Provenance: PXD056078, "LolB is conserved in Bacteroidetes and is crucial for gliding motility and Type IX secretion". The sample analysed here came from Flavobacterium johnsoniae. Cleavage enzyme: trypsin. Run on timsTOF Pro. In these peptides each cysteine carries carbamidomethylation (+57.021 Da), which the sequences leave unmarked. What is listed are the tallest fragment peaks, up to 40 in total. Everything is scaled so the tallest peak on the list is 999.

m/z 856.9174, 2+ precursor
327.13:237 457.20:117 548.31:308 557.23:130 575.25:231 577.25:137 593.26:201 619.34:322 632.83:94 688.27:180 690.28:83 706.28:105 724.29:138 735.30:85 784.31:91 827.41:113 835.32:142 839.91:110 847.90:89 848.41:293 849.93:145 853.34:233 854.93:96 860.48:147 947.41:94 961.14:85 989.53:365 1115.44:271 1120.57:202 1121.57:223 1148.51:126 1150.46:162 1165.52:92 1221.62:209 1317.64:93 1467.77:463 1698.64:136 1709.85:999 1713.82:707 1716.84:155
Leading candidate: ENTFTMEQLATSVNK [0.90]
Matched intensity: 45%
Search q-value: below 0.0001
Organism: Flavobacterium johnsoniae
Order not shown by the fragments: E1-F4, Q8-L9, T11-K15
Identified fragments: b3-H2O (327.13); y5 (548.31); b5-H2O (575.25); b5 (593.26); y6 (619.34); b6-H2O (706.28); b6 (724.29); b7-H2O (835.32); parent-H2O^2+ (847.90); parent-NH3^2+ (848.41); b7 (853.34); y8 (860.48); y9 (989.53); y10 (1120.57); y10 M+1 (1121.57); b10-NH3 (1148.51); b10 (1165.52); y11 (1221.62)